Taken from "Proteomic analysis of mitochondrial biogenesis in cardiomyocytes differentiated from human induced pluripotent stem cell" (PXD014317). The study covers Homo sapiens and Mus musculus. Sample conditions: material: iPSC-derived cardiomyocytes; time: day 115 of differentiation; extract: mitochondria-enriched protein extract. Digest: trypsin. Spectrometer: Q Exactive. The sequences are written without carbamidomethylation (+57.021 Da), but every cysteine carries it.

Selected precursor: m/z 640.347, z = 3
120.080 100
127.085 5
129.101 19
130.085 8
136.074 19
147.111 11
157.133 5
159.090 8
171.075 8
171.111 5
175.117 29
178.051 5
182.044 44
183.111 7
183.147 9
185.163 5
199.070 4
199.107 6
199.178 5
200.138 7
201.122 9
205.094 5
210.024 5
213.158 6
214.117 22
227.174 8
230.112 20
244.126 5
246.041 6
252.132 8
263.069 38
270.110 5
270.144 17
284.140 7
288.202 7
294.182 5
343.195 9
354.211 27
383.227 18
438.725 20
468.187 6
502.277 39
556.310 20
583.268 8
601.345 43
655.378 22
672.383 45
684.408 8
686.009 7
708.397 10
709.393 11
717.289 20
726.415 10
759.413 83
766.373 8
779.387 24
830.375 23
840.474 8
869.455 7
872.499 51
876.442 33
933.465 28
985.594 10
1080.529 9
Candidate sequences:
1) TQLVNVAIFGPPWMAFK (very strong)
PTMs: none; Elemental formula: C93H139N21O21S; Theoretical neutral mass: 1918.0175 Da; Share of listed intensity explained: 36%; Backbone bonds with an ion: 12 of 16; Protein: Cell surface glycoprotein MUC18 (MCAM, P43121); Location: 420-436
Peaks accounted for: 120.080 imm(F), 129.101 y1-H2O, 130.085 y1-NH3, 147.111 y1, 159.090 imm(W), 183.111 y3++, 230.112 b2, 252.132 int(GPP), 294.182 y2, 343.195 b3, 438.725 y7++, 556.310 b5, 583.268 int(PPWMA), 655.378 b6, 708.397 b7-H2O, 709.393 b7-NH3, 726.415 b7, 779.387 y6, 876.442 y7, 933.465 y8, 1080.529 y9